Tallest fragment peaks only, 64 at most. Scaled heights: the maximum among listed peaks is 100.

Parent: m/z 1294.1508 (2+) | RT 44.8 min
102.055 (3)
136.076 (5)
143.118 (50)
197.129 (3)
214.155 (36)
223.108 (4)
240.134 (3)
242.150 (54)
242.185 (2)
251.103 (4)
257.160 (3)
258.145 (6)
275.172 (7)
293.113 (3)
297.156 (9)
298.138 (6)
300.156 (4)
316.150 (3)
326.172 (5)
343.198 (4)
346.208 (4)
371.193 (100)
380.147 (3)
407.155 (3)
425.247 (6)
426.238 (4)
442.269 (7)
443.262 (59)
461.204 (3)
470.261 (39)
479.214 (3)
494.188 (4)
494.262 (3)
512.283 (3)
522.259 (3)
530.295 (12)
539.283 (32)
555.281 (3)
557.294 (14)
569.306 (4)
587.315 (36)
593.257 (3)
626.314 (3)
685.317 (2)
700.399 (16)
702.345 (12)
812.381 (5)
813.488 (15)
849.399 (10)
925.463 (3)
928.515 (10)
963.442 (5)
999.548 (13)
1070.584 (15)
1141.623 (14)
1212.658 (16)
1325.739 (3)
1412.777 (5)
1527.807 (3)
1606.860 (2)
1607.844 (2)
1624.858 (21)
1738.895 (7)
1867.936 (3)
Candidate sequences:
1) (cam)-LAEVSYENPDSLAAAADLLGSPAQK [favoured]
Peak annotations: imm(E) at 102.055, imm(Y) at 136.076, a1 at 143.118, a2 at 214.155, int SY-CO at 223.108, b2 at 242.150, int SY at 251.103, y2-H2O at 257.160, y2-NH3 at 258.145, y2 at 275.172, int YE at 293.113, int PAQ at 297.156, int EVS-H2O at 298.138, int AEV at 300.156, int EVS at 316.150, a3 at 343.198, y3 at 346.208, b3 at 371.193, int SYE at 380.147, int YEN at 407.155, y4-NH3 at 426.238, a4 at 442.269, y4 at 443.262, b4 at 470.261, int EVSY at 479.214, int SYEN at 494.188, y5-H2O at 512.283, y5 at 530.295, b5-H2O at 539.283, int PDSLAA at 555.281, b5 at 557.294, y6-H2O at 569.306, y6 at 587.315, y7 at 700.399, b6-H2O at 702.345, y8 at 813.488, b7 at 849.399, y19-H2O++ at 925.463, y9 at 928.515, b8 at 963.442, y10 at 999.548, y11 at 1070.584, y12 at 1141.623, y13 at 1212.658, y14 at 1325.739, y15 at 1412.777, y16 at 1527.807, y17 at 1624.858, y18 at 1738.895, y19 at 1867.936

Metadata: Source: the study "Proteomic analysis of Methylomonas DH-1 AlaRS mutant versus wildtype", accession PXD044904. Taxonomy: Methylomonas sp. The study asks why a single-point mutation (L219M) in alanyl-tRNA synthetase raises lactate tolerance in the methanotroph Methylomonas sp. DH-1. Whole-cell proteomes of strains carrying wild-type AlaRS or AlaRS L219M were compared under normal growth and lactate stress. Sample details: strain: DH-1; material: cells; medium: nitrate mineral salts medium with 20% methane. Proteolysis: trypsin. Acquired on Q Exactive Plus with HCD.